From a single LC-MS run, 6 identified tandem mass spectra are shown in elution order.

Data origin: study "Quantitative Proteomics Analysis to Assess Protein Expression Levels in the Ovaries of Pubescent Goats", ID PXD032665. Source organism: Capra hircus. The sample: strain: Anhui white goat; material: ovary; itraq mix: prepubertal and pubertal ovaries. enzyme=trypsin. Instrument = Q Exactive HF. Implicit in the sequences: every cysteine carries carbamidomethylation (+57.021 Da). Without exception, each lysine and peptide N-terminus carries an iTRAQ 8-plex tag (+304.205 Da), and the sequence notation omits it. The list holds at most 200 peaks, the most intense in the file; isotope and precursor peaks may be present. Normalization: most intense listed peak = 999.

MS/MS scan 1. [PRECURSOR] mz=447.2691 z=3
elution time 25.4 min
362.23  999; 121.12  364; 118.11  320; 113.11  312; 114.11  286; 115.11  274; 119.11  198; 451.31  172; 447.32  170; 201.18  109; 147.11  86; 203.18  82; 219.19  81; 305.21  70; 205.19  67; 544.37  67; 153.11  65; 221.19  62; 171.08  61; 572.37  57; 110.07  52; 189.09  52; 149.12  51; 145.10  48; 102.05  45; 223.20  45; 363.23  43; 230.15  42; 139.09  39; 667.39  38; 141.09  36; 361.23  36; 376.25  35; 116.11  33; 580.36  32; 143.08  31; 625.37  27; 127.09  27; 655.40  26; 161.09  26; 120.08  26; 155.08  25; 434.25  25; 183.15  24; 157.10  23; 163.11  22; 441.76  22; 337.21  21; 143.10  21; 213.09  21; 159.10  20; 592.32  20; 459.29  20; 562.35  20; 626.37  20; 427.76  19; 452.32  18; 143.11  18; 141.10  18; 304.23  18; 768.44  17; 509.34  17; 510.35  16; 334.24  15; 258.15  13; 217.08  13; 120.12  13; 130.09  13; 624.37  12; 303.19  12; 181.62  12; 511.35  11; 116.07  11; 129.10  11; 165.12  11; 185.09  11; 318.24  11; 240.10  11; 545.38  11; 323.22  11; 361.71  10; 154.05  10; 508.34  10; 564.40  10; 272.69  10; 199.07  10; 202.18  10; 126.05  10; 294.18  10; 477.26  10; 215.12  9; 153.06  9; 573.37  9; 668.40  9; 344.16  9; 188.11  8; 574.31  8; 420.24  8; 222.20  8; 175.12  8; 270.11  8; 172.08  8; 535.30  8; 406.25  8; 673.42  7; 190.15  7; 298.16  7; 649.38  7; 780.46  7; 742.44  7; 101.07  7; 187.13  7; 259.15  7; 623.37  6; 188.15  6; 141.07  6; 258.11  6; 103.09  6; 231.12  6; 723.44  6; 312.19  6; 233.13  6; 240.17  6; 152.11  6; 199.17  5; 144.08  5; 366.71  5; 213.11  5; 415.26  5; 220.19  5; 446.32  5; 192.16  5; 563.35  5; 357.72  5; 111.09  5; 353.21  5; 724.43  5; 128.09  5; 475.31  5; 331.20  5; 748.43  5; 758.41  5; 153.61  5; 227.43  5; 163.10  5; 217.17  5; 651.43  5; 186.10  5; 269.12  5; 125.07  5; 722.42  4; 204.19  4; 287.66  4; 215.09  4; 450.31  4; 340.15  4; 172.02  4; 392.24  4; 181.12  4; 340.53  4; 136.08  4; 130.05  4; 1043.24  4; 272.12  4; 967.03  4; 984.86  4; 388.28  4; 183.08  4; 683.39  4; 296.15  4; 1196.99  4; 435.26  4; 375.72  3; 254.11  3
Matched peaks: imm. E (102.05); reporter ion (113.11); reporter ion (114.11); reporter ion (115.11); reporter ion (116.11); reporter ion (118.11); reporter ion (119.11); reporter ion (120.12); reporter ion (121.12); internal-TS-28 (161.09); internal-TS-18 (171.08); internal-TS-18 M+1 (172.08); internal-TS (189.09); internal-SE-18 (199.07); internal-SE (217.08); whole tag (305.21); a1 (334.24); b1 (362.23); b1 M+1 (363.23); y4-18^2 (375.72); y1 (451.31); y1 M+1 (452.32); b2 (459.29); a3 (544.37); y2-18 (562.35); y2-18 M+1 (563.35); b3 (572.37); b3 M+1 (573.37); y2 (580.36); y3-18 (649.38); b4-18 (655.40); y3 (667.39); y3 M+1 (668.40); b4 (673.42); b5-18 (742.44); y4 (768.44)
Interpretation: GPITSEK
Probability correct: 99%
Mods: only the fixed ones
Cleavages seen: 6 of 6
Neutral mass: 1338.785 Da

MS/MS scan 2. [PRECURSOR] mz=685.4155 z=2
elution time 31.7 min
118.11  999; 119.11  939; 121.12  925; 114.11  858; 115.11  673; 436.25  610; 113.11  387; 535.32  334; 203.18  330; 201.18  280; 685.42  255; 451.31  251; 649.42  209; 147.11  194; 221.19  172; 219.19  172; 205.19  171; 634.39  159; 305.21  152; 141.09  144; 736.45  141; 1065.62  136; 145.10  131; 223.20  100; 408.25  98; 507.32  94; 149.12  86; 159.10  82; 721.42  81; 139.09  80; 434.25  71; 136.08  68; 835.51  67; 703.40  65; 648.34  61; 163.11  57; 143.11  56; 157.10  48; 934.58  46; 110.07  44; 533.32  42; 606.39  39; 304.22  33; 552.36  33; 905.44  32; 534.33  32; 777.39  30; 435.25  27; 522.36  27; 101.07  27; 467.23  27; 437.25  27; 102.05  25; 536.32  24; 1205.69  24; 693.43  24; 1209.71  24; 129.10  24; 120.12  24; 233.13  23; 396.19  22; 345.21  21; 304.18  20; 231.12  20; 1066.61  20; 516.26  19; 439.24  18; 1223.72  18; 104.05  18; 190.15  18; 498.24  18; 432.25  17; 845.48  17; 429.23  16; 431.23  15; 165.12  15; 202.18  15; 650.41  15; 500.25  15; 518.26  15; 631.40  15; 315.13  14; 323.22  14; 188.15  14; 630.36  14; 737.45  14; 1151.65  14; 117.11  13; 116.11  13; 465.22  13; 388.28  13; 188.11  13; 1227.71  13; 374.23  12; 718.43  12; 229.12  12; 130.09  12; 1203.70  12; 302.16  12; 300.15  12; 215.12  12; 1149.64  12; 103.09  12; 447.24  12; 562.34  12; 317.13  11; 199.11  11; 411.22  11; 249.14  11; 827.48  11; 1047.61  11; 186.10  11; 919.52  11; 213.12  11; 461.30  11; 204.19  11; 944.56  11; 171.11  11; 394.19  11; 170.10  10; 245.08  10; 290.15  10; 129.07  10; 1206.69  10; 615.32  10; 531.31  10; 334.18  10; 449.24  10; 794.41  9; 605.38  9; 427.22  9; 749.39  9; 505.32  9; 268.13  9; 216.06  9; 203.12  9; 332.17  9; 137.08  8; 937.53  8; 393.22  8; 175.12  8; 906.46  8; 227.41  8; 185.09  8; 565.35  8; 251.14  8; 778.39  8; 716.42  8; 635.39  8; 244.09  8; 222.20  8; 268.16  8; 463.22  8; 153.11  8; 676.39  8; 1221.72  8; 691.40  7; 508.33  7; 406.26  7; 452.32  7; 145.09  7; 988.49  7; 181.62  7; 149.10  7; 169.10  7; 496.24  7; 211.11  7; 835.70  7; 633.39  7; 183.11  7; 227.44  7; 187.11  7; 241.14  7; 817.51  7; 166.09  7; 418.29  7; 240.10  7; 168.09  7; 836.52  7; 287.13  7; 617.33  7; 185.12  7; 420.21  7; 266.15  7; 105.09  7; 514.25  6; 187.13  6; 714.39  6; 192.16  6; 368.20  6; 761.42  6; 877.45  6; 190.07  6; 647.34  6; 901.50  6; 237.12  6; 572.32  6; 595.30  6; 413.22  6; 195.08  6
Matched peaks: imm. M (104.05); reporter ion (113.11); reporter ion (114.11); reporter ion (115.11); reporter ion (116.11); reporter ion (117.11); reporter ion (118.11); reporter ion (119.11); reporter ion (120.12); reporter ion (121.12); whole tag (305.21); a1 (408.25); b1 (436.25); b1 M+1 (437.25); y1 (451.31); y1 M+1 (452.32); a2 (507.32); b2 (535.32); b2 M+1 (536.32); y2 (552.36); a3 (606.39); b3 (634.39); b3 M+1 (635.39); y3 (649.42); parent^2 (685.42); b4-18 (703.40); y4-18 (718.43); b4 (721.42); y4 (736.45); y4 M+1 (737.45); y5 (835.51); y5 M+1 (836.52); b6-18 (901.50); b6 (919.52); y6 (934.58)
Interpretation: MVVSPTK
Probability correct: 99%
Mods: only the fixed ones
Cleavages seen: 6 of 6
Neutral mass: 1368.816 Da

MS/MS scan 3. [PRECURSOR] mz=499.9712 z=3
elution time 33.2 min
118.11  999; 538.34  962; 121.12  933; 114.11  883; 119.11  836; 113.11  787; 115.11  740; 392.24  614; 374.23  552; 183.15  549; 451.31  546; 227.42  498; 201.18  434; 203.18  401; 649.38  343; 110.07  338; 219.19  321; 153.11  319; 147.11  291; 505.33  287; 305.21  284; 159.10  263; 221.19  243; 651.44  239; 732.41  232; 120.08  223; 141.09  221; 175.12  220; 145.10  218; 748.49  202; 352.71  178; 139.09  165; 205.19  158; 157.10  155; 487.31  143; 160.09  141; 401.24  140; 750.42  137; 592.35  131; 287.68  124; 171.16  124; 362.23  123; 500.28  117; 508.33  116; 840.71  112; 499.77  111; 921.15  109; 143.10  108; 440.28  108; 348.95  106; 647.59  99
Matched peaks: reporter ion (113.11); reporter ion (114.11); reporter ion (115.11); reporter ion (118.11); reporter ion (119.11); reporter ion (121.12); whole tag (305.21); b1 (392.24); y1 (451.31); b2-18 (487.31); b2 (505.33); y2 (538.34); b3 (592.35); b4 (649.38); y3 (651.44); b5-18 (732.41); y4 (748.49); b5 (750.42)
Interpretation: SISGTPLSK
Probability correct: 99%
Mods: only the fixed ones
Cleavages seen: 8 of 8
Neutral mass: 1496.892 Da

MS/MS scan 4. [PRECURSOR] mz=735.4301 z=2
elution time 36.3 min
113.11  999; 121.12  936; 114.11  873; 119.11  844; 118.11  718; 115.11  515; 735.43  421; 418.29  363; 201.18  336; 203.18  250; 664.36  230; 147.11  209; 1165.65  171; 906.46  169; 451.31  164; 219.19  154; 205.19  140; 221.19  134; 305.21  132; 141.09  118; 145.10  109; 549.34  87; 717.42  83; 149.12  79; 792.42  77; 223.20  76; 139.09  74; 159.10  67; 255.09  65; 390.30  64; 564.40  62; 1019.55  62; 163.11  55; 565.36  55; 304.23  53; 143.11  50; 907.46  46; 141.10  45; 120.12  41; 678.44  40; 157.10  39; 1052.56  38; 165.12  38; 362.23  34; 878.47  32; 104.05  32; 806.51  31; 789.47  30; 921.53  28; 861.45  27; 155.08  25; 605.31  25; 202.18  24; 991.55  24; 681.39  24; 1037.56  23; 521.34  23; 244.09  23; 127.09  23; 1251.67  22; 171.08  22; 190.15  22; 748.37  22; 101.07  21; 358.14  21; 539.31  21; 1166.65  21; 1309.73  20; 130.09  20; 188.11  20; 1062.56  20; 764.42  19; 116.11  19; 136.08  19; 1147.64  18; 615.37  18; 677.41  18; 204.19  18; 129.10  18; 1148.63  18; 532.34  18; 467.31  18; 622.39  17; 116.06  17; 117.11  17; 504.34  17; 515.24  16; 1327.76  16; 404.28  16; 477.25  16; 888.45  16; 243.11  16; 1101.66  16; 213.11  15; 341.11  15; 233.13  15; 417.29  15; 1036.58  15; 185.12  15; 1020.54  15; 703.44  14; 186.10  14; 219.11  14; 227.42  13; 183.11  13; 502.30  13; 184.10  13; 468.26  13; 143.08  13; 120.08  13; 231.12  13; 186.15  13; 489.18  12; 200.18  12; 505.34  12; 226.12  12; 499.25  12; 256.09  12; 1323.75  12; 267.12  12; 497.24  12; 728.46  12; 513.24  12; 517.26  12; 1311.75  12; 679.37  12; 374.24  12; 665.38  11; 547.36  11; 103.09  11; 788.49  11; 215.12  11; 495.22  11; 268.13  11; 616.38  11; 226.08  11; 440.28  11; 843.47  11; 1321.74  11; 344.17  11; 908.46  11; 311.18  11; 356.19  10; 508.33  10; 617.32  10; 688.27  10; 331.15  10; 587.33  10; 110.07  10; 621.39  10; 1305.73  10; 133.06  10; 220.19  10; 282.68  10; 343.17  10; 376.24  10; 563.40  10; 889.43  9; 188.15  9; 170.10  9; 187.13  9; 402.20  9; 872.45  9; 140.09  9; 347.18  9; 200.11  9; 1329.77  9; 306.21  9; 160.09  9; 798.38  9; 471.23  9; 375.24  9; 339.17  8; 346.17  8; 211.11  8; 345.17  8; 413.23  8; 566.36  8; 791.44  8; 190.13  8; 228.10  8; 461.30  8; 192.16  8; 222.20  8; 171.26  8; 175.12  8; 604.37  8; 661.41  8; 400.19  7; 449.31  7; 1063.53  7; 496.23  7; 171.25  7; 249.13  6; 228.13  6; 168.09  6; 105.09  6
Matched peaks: imm. Q (101.07); imm. M (104.05); reporter ion (113.11); reporter ion (114.11); reporter ion (115.11); reporter ion (116.11); reporter ion (117.11); reporter ion (118.11); reporter ion (119.11); reporter ion (120.12); reporter ion (121.12); whole tag (305.21); whole tag M+1 (306.21); internal-QNL (356.19); internal-DQN (358.14); a1 (390.30); b1 (418.29); y1 (451.31); internal-MDQN (489.18); a2 (521.34); b2 (549.34); y2 (564.40); y3-17 (661.41); b3 (664.36); y3 (678.44); parent^2 (735.43); a4 (764.42); y4-18 (788.49); y4-17 (789.47); b4 (792.42); y4 (806.51); a5 (878.47); b5-18 (888.45); b5-17 (889.43); b5 (906.46); b5 M+1 (907.46); b5 M+2 (908.46); y5 (921.53); a6 (991.55); b6 (1019.55); y6 (1052.56)
Interpretation: LMDQNLK
Probability correct: 99%
Mods: only the fixed ones
Cleavages seen: 6 of 6
Neutral mass: 1468.846 Da

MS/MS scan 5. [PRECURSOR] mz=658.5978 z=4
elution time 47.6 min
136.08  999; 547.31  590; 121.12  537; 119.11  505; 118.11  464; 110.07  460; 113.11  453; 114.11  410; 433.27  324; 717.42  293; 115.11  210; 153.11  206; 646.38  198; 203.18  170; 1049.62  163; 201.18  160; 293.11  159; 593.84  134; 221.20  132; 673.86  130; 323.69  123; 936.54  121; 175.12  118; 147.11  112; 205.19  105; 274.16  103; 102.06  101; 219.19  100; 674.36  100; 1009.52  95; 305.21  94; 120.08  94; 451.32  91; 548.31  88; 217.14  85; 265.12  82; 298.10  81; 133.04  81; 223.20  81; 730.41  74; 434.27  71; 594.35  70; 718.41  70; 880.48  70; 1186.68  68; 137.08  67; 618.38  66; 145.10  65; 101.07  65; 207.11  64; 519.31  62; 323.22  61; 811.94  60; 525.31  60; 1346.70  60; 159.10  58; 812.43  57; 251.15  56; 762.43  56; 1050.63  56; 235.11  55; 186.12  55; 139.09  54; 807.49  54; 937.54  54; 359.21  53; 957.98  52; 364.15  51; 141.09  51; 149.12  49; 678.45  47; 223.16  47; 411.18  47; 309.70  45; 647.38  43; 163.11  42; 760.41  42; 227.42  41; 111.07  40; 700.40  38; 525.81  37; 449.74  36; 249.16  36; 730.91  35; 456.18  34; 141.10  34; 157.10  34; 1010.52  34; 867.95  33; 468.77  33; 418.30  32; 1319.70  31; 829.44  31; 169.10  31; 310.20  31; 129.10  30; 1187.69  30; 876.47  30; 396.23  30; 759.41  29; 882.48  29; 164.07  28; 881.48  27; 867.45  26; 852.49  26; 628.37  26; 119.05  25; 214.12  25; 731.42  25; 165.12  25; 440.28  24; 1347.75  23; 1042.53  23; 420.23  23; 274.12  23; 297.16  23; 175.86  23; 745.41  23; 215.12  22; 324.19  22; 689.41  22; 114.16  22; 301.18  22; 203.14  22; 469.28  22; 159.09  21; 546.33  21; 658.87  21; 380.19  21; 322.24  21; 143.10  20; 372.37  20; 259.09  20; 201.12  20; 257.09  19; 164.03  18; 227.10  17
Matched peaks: imm. Q (101.07); imm. E (102.06); imm. H (110.07); imm. H M+1 (111.07); reporter ion (113.11); reporter ion (114.11); reporter ion (115.11); reporter ion (118.11); reporter ion (119.11); reporter ion (121.12); imm. C(cam) (133.04); imm. Y (136.08); imm. Y M+1 (137.08); y1 (175.12); internal-NV-28 (186.12); y2^3 (203.14); internal-AY-28 (207.11); internal-NV (214.12); internal-AY (235.11); internal-HL (251.15); internal-CH (298.10); whole tag (305.21); internal-HLE (380.19); y7^3 (396.23); internal-LCH (411.18); b1 (433.27); b1 M+1 (434.27); y5^2 (468.77); a2 (519.31); y6^2 (525.31); y6^2 M+1 (525.81); b2 (547.31); b2 M+1 (548.31); y7^2 (593.84); y7^2 M+1 (594.35); a3 (618.38); b3-18 (628.37); b3 (646.38); b3 M+1 (647.38); y8^2 (673.86); y8^2 M+1 (674.36); y3 (678.45); b4-17 (700.40); b4 (717.42); b4 M+1 (718.41); y9^2 (730.41); y9^2 M+1 (730.91); y4 (807.49); y10^2 (811.94); y10^2 M+1 (812.43); y11-18^2 (867.45); y11-17^2 (867.95); b5 (880.48); b5 M+1 (881.48); b5 M+2 (882.48); y5 (936.54); y5 M+1 (937.54); y12^2 (957.98); b6 (1009.52); b6 M+1 (1010.52); y6 (1049.62); y6 M+1 (1050.63); y7 (1186.68); y8 (1346.70)
Interpretation: QNVAYEYLCHLEEAKR
Probability correct: 99%
Mods: only the fixed ones
Cleavages seen: 15 of 15
Neutral mass: 2630.362 Da

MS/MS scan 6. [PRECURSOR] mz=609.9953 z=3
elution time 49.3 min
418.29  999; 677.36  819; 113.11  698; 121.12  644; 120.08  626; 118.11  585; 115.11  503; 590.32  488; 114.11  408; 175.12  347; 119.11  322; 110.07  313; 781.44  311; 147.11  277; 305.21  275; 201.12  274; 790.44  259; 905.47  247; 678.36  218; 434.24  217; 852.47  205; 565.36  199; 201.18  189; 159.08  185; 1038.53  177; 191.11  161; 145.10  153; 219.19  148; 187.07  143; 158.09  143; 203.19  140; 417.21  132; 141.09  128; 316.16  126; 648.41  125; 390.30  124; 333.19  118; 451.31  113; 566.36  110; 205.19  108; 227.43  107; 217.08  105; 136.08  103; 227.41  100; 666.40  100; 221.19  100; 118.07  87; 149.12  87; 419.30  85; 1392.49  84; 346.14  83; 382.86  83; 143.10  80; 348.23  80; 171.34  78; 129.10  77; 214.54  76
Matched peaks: reporter ion (113.11); reporter ion (114.11); reporter ion (115.11); reporter ion (118.11); reporter ion (119.11); reporter ion (121.12); y1-17 (158.09); internal-TG (159.08); y1 (175.12); internal-DA (187.07); internal-LS (201.12); internal-TD (217.08); y3-17 (316.16); y3 (333.19); a1 (390.30); y4-17 (417.21); b1 (418.29); b1 M+1 (419.30); y4 (434.24); b2 (565.36); b2 M+1 (566.36); y6 (590.32); b3-18 (648.41); b3 (666.40); y7 (677.36); y7 M+1 (678.36); b4 (781.44); y8 (790.44); b5 (852.47); y9 (905.47); b7 (1038.53)
Interpretation: IFTDAADLSGVTGTR
Probability correct: 99%
Mods: only the fixed ones
Cleavages seen: 12 of 14
Neutral mass: 1826.964 Da